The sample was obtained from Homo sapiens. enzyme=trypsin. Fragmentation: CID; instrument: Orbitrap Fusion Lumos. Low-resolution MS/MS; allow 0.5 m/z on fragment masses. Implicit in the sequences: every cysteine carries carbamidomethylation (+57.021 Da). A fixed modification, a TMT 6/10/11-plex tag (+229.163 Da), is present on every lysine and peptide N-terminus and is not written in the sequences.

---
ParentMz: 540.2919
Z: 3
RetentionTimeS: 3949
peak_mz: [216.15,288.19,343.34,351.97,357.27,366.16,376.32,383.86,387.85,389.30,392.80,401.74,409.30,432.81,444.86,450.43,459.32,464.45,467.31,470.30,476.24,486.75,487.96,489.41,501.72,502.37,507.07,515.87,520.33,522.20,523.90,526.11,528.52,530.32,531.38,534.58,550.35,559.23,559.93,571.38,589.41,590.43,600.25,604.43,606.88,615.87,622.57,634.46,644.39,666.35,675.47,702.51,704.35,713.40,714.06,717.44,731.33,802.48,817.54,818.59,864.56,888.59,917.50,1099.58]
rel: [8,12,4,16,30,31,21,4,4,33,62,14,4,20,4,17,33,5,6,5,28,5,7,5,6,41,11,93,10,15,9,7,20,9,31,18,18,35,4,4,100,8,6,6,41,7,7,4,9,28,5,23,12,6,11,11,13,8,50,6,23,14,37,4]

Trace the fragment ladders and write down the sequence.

Precursor record: m/z 540.2919 | charge 3+ | neutral mass 1617.854 Da.

y series, C-terminal residue first, counted from water plus a proton (19.018):
y2 288.19: +269.17 = a gap that could be L/I + R
y3 389.30: +101.11 = T
y4 502.37: +113.07 = L/I
y5 589.41: +87.04 = S
y6 702.51: +113.10 = L/I
y7 817.54: +115.03 = D
y8 888.59: +71.05 = A
From the last y ion up to MH+: 730.27 = a gap that this step does not resolve

For the b series, read from the N-terminus and start from a proton (1.007):
b(n) 530.32: +529.31 = a gap that could be H + Y, or N + W, after taking off the terminal +229.16
b(n) 644.39: +114.07 = N
b(n) 731.33: +86.94 = S
b(n) 802.48: +71.15 = A
b(n) 917.50: +115.02 = D

What the steps support is <gap 529.31>NSADLSLT<gap 269.17>; they leave the rest open. Each L may be isoleucine.

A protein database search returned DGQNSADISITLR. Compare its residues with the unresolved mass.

Gap 529.31 -> [TMT6plex]-DGQ (529.270)
Gap 269.17 -> LR (269.185)
Its calculated mass is 1617.853 Da, and the precursor gives 1617.854.

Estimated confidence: 99%
Peaks accounted for: 288.19: y2; 351.97: y6^2+; 389.30: y3; 392.80: b6-H2O^2+; 401.74: b6^2+; 409.30: y7^2+; 444.86: y8^2+; 450.43: b7-H2O^2+; 459.32: b7^2+; 502.37: y4; 507.07: b8-H2O^2+; 515.87: b8^2+; 530.32: b3; 534.58: precursor-H2O^3+; 550.35: b9-H2O^2+; 559.23: b9^2+; 571.38: y5-H2O; 589.41: y5; 590.43: y5 isotope; 606.88: b10-H2O^2+; 615.87: b10^2+; 644.39: b4; 666.35: b11^2+; 702.51: y6; 713.40: b5-H2O; 714.06: b12-H2O^2+; 731.33: b5; 802.48: b6; 817.54: y7; 818.59: y7 isotope; 888.59: y8; 917.50: b7; 1099.58: b9-H2O